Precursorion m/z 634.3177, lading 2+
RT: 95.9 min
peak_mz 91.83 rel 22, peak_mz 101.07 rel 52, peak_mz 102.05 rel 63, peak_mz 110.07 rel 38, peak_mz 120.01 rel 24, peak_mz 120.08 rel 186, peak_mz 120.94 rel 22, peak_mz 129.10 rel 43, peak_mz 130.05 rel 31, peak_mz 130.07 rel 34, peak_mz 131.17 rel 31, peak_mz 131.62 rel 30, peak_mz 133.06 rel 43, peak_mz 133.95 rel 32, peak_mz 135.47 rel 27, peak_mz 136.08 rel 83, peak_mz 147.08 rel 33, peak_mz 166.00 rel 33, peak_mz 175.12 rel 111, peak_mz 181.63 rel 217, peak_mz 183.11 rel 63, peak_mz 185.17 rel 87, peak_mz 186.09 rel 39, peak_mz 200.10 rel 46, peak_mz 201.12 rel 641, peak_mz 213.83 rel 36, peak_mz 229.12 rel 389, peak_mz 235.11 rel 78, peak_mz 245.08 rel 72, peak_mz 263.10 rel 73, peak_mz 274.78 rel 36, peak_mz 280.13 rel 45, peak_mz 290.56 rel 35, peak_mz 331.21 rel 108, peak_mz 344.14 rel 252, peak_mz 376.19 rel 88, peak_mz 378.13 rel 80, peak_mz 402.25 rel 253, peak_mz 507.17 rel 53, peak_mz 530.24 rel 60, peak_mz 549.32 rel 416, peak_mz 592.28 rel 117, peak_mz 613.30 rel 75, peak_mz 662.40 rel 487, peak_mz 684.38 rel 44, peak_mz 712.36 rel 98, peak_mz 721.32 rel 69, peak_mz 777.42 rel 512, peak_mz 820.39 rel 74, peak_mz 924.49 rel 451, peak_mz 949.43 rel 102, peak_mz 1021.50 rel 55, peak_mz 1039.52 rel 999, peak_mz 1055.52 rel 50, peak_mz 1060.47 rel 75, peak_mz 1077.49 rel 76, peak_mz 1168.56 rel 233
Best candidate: VEDFDLFAGVR
Assignment confidence: near certain, 99%
Mods: none
Monoisotopic mass: 1266.6245 Da
Bonds covered: 9 of 10
Observed mass: 1266.621 Da
Termini: one end was not made by the enzyme
What each peak is: 102.05 -> immonium E, 120.08 -> immonium F, 175.12 -> y(1), 201.12 -> a(2), 229.12 -> b(2), 235.11 -> internal DF-CO, 245.08 -> internal ED, 263.10 -> internal DF, 331.21 -> y(3), 344.14 -> b(3), 376.19 -> internal FDL, 378.13 -> internal DFD, 402.25 -> y(4), 549.32 -> y(5), 662.40 -> y(6), 777.42 -> y(7), 924.49 -> y(8), 1021.50 -> y(9)-H2O, 1039.52 -> y(9), 1168.56 -> y(10)

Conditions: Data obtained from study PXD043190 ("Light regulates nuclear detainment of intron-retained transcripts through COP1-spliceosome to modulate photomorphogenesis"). The origin of the sample is Arabidopsis thaliana. The sample was digested using trypsin. Setup: Orbitrap Fusion, HCD.